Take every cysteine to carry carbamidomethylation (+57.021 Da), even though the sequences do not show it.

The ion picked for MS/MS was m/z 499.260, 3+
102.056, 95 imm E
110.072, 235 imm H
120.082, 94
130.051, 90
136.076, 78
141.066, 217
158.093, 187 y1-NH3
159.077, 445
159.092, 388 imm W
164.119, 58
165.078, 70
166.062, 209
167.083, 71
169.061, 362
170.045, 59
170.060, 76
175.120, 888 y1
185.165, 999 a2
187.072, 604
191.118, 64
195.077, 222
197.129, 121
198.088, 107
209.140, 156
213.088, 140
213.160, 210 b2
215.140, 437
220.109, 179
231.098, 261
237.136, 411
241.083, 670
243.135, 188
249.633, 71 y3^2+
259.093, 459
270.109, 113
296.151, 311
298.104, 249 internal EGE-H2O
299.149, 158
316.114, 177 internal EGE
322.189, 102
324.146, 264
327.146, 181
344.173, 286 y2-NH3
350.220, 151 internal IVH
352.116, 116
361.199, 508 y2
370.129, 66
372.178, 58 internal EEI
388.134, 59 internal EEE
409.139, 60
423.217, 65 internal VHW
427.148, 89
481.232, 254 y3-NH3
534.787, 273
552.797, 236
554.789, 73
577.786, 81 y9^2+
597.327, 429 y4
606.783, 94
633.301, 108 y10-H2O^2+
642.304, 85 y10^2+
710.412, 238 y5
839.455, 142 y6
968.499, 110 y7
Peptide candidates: {"VLEGEEEIVHWR": "confident, 99%"}
PTMs: none | Molecular formula: C67H102N18O21 | Monoisotopic mass: 1494.7467 Da | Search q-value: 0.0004 | Protein match: Lupus La protein (MGAL_10B084019, A0A8B6G660) | Observed mass: 1494.758 Da | Stretches of unproven order: V1-L2, G4-E5

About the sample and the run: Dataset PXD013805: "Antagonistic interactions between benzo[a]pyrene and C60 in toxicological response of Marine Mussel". Species sampled: Mytilus galloprovincialis. Digestive gland homogenised in RIPA buffer; 100 µg protein digested by FASP with trypsin, STAGE-tip cleanup; nano RSLC separation, positive ESI on Orbitrap Velos Pro, data-dependent top-10 CID, label-free. Recorded for this sample: material: digestive gland. Protease: trypsin. Mass spectrometer used: LTQ Orbitrap Velos.